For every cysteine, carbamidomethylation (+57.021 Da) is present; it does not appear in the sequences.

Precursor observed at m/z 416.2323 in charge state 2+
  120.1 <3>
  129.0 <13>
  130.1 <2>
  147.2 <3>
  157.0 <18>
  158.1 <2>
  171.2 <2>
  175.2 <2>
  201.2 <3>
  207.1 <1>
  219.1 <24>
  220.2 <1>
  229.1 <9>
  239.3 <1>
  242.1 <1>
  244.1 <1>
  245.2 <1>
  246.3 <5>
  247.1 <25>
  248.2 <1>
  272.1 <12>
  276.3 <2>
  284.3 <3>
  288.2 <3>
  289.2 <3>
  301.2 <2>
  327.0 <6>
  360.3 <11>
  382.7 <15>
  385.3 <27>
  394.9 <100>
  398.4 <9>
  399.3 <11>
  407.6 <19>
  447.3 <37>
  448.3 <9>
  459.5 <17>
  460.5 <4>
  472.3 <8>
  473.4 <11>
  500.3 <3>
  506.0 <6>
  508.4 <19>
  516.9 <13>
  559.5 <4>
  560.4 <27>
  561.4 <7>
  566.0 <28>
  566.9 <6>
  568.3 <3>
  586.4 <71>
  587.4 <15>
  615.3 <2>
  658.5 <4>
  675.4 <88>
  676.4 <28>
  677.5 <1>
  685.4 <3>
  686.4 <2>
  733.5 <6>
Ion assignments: 675.4 (y6); 586.4 (b5); 447.3 (y4); 676.4 (y6 M+1); 560.4 (y5); 385.3 (b3); 157.0 (b1); 587.4 (b5 M+1); 129.0 (a1 or y1-H2O); 272.1 (b2); 360.3 (y3); 448.3 (y4 M+1); 229.1 (y2-NH3); 472.3 (b4); 561.4 (y5 M+1); 246.3 (y2); 658.5 (y6-NH3); 568.3 (b5-H2O); 685.4 (b6); 147.2 (y1)
Sequence: [Carbamyl]-IDISNVK (confidence 0.90)
Modifications: carbamylation on the N-terminus; Error: +0.3 ppm; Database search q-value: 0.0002; Neutral mass: 830.450 Da; Stretches of unproven order: none

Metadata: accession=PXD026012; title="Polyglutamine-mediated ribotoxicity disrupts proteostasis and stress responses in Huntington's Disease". The study covers Homo sapiens and Mus musculus. Sample details: method: CID, ion trap MS/MS peak list (MaxQuant). Protein digestion was performed with trypsin. Fragment m/z values are accurate only to about 0.5.